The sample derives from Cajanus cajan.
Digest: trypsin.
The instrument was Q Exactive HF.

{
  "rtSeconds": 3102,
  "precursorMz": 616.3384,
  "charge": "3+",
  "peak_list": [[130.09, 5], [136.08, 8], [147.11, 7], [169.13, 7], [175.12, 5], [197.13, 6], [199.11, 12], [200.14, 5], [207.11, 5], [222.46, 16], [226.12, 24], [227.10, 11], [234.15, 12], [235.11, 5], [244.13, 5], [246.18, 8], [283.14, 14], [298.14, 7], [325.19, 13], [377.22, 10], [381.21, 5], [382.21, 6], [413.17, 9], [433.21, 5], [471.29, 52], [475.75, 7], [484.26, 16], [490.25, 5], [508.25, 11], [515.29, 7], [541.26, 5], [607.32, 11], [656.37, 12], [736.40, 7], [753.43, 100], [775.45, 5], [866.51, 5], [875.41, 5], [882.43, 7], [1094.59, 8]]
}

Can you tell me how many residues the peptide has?
17 residues in total.

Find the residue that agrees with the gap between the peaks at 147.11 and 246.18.
Gap of 99.07 observed, consistent with residue mass 99.07 for valine (V).

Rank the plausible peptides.
VPEADKINNLPGQPQVK [almost certain]

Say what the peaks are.
* 130.09 = y1-NH3
* 147.11 = y1
* 169.13 = a2
* 197.13 = b2
* 199.11 = internal-PE-CO
* 226.12 = internal-QP
* 227.10 = internal-PE
* 244.13 = internal-DK
* 246.18 = y2
* 283.14 = internal-PGQ
* 298.14 = internal-PEA
* 325.19 = internal-NLP
* 413.17 = internal-PEAD
* 471.29 = y4
* 508.25 = internal-PGQPQ
* 541.26 = internal-PEADK
* 607.32 = internal-PGQPQV
* 656.37 = y6
* 736.40 = y7-NH3
* 866.51 = y8
* 1094.59 = b10